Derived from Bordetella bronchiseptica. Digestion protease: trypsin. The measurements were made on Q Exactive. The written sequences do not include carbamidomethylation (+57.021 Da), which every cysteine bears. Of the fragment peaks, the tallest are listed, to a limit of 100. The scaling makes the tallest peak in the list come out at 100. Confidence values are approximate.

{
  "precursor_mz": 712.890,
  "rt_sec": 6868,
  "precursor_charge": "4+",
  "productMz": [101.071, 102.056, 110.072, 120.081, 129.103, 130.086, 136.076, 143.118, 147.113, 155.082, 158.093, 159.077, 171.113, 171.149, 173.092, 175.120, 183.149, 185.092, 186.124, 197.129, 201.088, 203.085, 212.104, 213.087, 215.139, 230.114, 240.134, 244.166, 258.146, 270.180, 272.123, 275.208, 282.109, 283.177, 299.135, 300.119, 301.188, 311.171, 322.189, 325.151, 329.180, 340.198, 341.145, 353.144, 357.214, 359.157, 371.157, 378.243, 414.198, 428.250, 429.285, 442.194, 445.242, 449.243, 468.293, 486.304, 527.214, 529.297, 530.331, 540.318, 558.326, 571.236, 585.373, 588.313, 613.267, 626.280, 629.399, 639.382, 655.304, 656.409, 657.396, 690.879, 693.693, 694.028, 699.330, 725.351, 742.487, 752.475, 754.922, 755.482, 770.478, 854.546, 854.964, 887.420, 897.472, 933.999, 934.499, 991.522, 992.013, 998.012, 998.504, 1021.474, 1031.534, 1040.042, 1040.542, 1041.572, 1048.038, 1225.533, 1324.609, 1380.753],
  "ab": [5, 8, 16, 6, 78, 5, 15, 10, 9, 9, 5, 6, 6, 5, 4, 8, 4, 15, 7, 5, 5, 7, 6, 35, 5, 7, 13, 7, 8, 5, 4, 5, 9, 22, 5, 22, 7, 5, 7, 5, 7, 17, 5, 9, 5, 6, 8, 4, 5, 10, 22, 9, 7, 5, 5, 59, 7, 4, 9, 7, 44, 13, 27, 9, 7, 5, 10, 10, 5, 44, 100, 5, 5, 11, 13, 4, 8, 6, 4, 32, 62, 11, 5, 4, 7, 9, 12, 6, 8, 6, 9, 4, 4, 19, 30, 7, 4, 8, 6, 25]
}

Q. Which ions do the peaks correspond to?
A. 147.11: y1 +K; 275.21: y2 +K; 429.29: y4 +PG; 486.30: y5 +G; 585.37: y6 +V; 656.41: y7 +A; 755.48: y8 +V; 378.24: y8++; 854.55: y9 +V; 1380.75: y14; 690.88: y14++; 754.92: y15++ +K; 854.96: y17++ +AE; 934.00: y19++ +SA; 991.52: y20++ +D; 1040.04: y21++ +P; 693.69: y21+++; 301.19: b3 +KTA; 445.24: b5 +SG; 558.33: b6 +I; 657.40: b7 +V; 770.48: b8 +I; 998.01: b20++; 129.10: y1-H2O; 130.09: y1-NH3; 1031.53: y21-NH3++; 283.18: b3-H2O; 540.32: b6-H2O; 639.38: b7-H2O; 752.48: b8-H2O; 530.33: a6; 629.40: a7; 742.49: a8; 143.12: internal-GI-CO; 155.08: internal-GP; 159.08: internal-AS; 171.11: internal-GI; 173.09: internal-TA; 185.09: internal-PD-CO; 186.12: internal-GK; 201.09: internal-AE; 212.10: internal-GPG; 213.09: internal-PD; 230.11: internal-SAA; 240.13: internal-EK-H2O; 258.15: internal-EK; 270.18: internal-GIV; 272.12: internal-AAE; 282.11: internal-PDS-H2O; 300.12: internal-PDS; 311.17: internal-VGPG; 329.18: internal-AEK; 340.20: internal-GPGK; 341.15: internal-PDQ; 357.21: internal-SGIV; 359.16: internal-SAAE; 371.16: internal-PDSA; 414.20: internal-QGEV; 442.19: internal-PDSAA; 527.21: internal-PDQGE; 571.24: internal-PDSAAE; 626.28: internal-PDQGEV; 101.07: Q immonium; 102.06: E immonium; 694.03: y21+++ iso1; 934.50: y19++ iso1; 1040.54: y21++ iso1

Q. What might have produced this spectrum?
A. KTASGIVIPDSAAEKPDQGEVVAVGPGKK 0.99

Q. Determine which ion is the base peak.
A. m/z 657.396 is labelled b7, which refers to the first 7 residues (KTASGIV), charge 1+.

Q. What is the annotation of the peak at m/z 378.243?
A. Ion: y8++. m/z: 378.243. Corresponds to the last 8 residues (VAVGPGKK), charge 2+.

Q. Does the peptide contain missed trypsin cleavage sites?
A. Count: 2. Location: after K1 and K28.

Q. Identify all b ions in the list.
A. b3, b5, b6, b7, b8 and b20.